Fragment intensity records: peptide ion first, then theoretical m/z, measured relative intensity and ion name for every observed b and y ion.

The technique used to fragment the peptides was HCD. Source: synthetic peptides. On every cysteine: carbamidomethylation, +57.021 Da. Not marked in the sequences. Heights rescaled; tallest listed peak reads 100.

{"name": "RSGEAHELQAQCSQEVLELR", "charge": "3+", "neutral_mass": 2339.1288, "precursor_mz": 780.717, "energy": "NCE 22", "mz": [1460.7162, 1332.6576, 1261.6205, 1207.5814, 1133.5619, 1083.5159, 1079.5228, 1026.9738, 973.5313, 962.4525, 905.9105, 886.4993, 856.3763, 791.8550, 787.4037, 758.4407, 730.8618, 727.8257, 684.3097, 666.8325, 638.3005, 629.3981, 604.2944, 567.2846, 540.2651, 530.3297, 504.7465, 440.7172, 430.2045, 417.2456, 384.1752, 315.2027, 288.2030, 175.1190], "int": [14, 30, 21, 12, 39, 24, 11, 33, 37, 35, 48, 11, 46, 35, 11, 23, 10, 13, 43, 24, 9, 23, 91, 15, 70, 34, 100, 22, 13, 28, 37, 20, 29, 16], "annotation": ["y12", "y11", "y10", "b11", "y9", "b19^2", "b10", "b18^2", "y8", "b17^2", "b16^2", "y7", "b15^2", "b14^2", "y13^2", "y6", "y12^2", "b13^2", "b12^2", "y11^2", "b6", "y5", "b11^2", "y9^2", "b10^2", "y4", "b9^2", "b8^2", "b4", "y3", "b7^2", "y5^2", "y2", "y1"]}

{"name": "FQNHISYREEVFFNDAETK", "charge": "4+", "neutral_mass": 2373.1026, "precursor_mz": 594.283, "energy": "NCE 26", "mz": [971.4469, 963.9421, 924.4442, 867.9021, 849.4072, 824.3861, 824.3785, 775.8730, 702.3387, 700.3325, 677.3101, 662.3182, 652.8046, 642.9638, 640.3202, 563.2672, 527.2361, 523.7620, 486.2271, 468.5616, 448.2402, 435.5388, 412.6929, 390.1772, 377.2031, 339.1587, 282.1372, 276.1343, 248.1605, 147.1128], "int": [3, 3, 4, 8, 10, 22, 22, 63, 100, 9, 40, 5, 53, 1, 4, 26, 7, 1, 1, 1, 19, 6, 3, 1, 6, 1, 1, 5, 19, 10], "annotation": ["y8", "b15^2", "y15^2", "y14^2", "b13^2", "y13^2", "y7", "b12^2", "b11^2", "y17^3", "y6", "y16^3", "b10^2", "b15^3", "b5", "y5", "b4", "b8^2", "y8^2", "b11^3", "y4", "b10^3", "y7^2", "b3", "y3", "y6^2", "y5^2", "b2", "y2", "y1"]}

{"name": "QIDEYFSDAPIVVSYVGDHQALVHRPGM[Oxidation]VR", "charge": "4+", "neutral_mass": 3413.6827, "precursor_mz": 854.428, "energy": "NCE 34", "mz": [1173.6287, 1125.1022, 1068.5602, 1019.0260, 969.4918, 925.9758, 844.4441, 806.4338, 794.9099, 782.7548, 712.7092, 708.8857, 679.6864, 649.2828, 575.2970, 486.2195, 357.1768, 274.1874, 242.1499, 175.1190], "int": [44, 11, 48, 67, 99, 33, 44, 11, 62, 21, 12, 100, 8, 10, 9, 22, 20, 6, 33, 39], "annotation": ["y21^2", "y20^2", "y19^2", "y18^2", "y17^2", "y16^2", "y15^2", "y22^3", "y14^2", "y21^3", "y19^3", "y12^2", "y18^3", "b5", "y5", "b4", "b3", "y2", "b2", "y1"]}

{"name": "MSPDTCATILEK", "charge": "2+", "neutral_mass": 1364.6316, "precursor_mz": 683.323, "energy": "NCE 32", "mz": [1147.5664, 1050.5135, 935.4866, 834.4390, 674.4083, 617.8029, 603.3712, 574.2868, 502.3235, 389.2395, 276.1554, 219.0798, 147.1128], "int": [33, 42, 47, 28, 18, 8, 15, 100, 5, 21, 13, 21, 21], "annotation": ["y10", "y9", "y8", "y7", "y6", "y11^2", "y5", "y10^2", "y4", "y3", "y2", "b2", "y1"]}

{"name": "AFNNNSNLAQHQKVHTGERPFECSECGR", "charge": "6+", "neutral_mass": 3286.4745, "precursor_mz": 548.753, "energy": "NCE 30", "mz": [1141.4401, 1038.9706, 974.9413, 931.4562, 910.8938, 880.7433, 861.3596, 842.7290, 805.0343, 792.8301, 781.3553, 768.2763, 742.3063, 738.6691, 713.7955, 692.9828, 650.2966, 649.2742, 608.2457, 574.5755, 571.2237, 561.2416, 521.2137, 447.1987, 392.1711, 384.6418, 333.1557, 232.1404, 219.1128, 196.5892, 175.1190], "int": [6, 13, 22, 3, 20, 5, 71, 18, 77, 100, 16, 12, 68, 92, 3, 16, 15, 10, 24, 32, 4, 34, 26, 23, 88, 4, 17, 27, 43, 4, 12], "annotation": ["y9", "y17^2", "y16^2", "b17^2", "y15^2", "y22^3", "y14^2", "y21^3", "y20^3", "y13^2", "y19^3", "y6", "y12^2", "y18^3", "y11^2", "y17^3", "y16^3", "y10^2", "y5", "y14^3", "y9^2", "b5", "y4", "b4", "y3", "y6^2", "b3", "y2", "b2", "y3^2", "y1"]}

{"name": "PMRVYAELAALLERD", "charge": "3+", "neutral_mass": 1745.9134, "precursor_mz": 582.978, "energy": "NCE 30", "mz": [1102.5714, 847.4131, 787.4308, 716.3937, 645.3566, 532.2725, 516.2708, 480.7522, 424.2102, 419.1885, 359.6889, 134.0448], "int": [25, 92, 47, 95, 45, 100, 36, 67, 78, 37, 20, 33], "annotation": ["b10", "b7", "y7", "y6", "y5", "y4", "b9^2", "b8^2", "b7^2", "y3", "b6^2", "y1"]}

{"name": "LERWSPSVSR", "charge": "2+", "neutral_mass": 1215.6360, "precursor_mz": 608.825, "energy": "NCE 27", "mz": [1042.5316, 955.4996, 856.4312, 818.4155, 672.3464, 632.3362, 585.3143, 552.2833, 545.3042, 521.7695, 487.7620, 399.2350, 262.1510, 243.1339, 175.1190], "int": [26, 19, 7, 43, 10, 23, 5, 7, 23, 4, 100, 24, 5, 9, 33], "annotation": ["b9", "b8", "b7", "y7", "b5", "y6", "b4", "y9^2", "y5", "b9^2", "y8^2", "b3", "y2", "b2", "y1"]}